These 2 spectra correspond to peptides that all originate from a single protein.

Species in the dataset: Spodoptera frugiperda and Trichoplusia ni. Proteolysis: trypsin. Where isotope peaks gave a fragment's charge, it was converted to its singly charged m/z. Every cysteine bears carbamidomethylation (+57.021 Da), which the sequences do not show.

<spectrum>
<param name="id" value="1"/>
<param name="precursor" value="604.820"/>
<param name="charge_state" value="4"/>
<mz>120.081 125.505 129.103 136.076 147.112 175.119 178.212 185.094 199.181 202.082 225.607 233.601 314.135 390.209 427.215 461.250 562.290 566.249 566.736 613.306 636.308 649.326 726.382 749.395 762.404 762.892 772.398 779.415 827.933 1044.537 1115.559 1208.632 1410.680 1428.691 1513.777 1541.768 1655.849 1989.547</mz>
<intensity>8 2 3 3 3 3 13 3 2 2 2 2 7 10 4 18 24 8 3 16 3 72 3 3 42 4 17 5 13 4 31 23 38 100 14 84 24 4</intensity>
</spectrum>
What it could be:
- EGNVHVLSAHAPSEILISTAQSR (0.99)
Annotation: 1428.691 [b14+] | 1541.768 [b15+] | 649.326 [y6+] | 762.404 [y7+] | 1410.680 [b14-H2O+] | 1115.559 [b11+] | 562.290 [y5+] | 1208.632 [p++] | 461.250 [y4+] | 1513.777 [a15+] | 827.933 [b16++] | 390.209 [y3+] | 314.135 [PSE internal] | 1044.537 [b10+] | 427.215 [PSEI internal] | 636.308 [b6+] | 175.119 [y1+] | 749.395 [b7+] | 185.094 [PS internal]

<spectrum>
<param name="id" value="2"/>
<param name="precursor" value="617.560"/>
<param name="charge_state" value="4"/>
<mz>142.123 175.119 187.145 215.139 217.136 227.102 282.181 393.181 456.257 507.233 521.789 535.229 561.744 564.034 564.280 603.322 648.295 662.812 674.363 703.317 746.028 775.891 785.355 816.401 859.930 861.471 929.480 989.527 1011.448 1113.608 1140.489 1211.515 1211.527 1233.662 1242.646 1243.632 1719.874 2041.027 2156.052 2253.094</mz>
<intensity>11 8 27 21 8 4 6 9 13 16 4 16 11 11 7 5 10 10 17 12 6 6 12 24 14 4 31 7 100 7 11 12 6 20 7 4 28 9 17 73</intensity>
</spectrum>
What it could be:
- ITPDNAHPALLLAEPEHTQEDR (0.99)
Annotation: 1011.448 [y8+] | 2253.094 [y20+] | 187.145 [a2+] | 215.139 [b2+] | 2156.052 [y19+] | 535.229 [PDNAH internal] | 859.930 [y15++] | 785.355 [y6+] | 1140.489 [y9+] | 561.744 [y9-H2O++] | 662.812 [y11++] | 648.295 [y5+] | 2041.027 [y18+] | 393.181 [y6++] | 175.119 [y1+] | 1211.527 [y10+] | 775.891 [y13++] | 282.181 [PAL internal] | 227.102 [EP internal]

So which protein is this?
Breast cancer type 1 susceptibility protein-like isoform X1 (LOC113497643, A0A7E5VXI2, Trichoplusia ni).

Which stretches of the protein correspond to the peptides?
EGNVHVLSAHAPSEILISTAQSR (616-638), ITPDNAHPALLLAEPEHTQEDR (1133-1154).

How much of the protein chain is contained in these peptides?
Residues covered: 45; residues in the protein: 1212; coverage: 4%.